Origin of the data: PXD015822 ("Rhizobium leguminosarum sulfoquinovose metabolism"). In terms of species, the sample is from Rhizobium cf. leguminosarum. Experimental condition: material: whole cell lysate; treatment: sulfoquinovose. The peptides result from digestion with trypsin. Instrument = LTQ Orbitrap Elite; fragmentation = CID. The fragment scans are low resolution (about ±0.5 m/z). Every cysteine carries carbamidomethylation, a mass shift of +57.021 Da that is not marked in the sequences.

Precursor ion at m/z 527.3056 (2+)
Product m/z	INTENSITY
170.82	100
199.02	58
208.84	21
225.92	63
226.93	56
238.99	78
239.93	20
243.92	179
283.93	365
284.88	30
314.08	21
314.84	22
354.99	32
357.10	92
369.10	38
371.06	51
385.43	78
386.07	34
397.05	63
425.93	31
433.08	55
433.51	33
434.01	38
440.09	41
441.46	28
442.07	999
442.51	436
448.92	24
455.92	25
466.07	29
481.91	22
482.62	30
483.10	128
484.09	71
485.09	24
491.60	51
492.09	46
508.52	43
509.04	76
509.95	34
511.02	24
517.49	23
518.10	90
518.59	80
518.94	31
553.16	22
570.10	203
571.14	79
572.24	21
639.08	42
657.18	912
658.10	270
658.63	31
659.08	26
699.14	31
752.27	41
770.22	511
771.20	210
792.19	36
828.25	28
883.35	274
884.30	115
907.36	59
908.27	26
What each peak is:
354.99  y3
483.10  y5
570.10  y6
657.18  y7
770.22  y8
883.35  y9
442.07  y9++
491.60  y10++
170.82  b2
397.05  b4
699.14  b8
907.36  b10
639.08  y7-H2O
369.10  a4
283.93  y2 or b3
518.10  precursor-H2O++
658.10  y7 13C
771.20  y8 13C
884.30  y9 13C
908.27  b10 13C
Proposed sequence: AVIISSGAAHK
Assignment confidence: 50%
Alternative assignments: AVILSSGAAHK (prob. 50%)
The I/L forms fit the peaks equally well.
Precursor neutral mass: 1052.597 Da